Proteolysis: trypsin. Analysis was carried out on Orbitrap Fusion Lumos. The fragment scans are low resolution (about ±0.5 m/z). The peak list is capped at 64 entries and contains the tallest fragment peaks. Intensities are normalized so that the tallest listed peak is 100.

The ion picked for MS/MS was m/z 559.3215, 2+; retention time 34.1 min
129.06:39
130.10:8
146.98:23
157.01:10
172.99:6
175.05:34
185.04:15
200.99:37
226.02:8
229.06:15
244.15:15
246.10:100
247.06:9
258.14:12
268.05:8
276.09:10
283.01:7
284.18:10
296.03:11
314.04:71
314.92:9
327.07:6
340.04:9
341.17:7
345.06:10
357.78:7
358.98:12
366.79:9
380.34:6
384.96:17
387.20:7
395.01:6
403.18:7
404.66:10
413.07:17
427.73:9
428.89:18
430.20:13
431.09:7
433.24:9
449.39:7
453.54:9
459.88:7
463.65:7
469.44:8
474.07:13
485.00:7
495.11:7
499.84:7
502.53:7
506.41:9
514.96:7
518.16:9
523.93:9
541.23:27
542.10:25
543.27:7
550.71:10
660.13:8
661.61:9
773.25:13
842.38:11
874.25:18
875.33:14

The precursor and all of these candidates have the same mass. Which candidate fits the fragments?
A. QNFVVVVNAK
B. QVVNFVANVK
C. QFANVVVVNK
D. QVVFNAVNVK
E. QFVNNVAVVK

QFVNNVAVVK, candidate E.

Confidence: high, 98%
Peak annotations: y1 at 146.98; y2 at 246.10; y3 at 345.06; y8 at 842.38; y9^2 at 495.11; b2 at 276.09; b7 at 773.25; y1-18 at 129.06; y2-17 at 229.06; y3-18 at 327.07; b2-18 or y5^2 at 258.14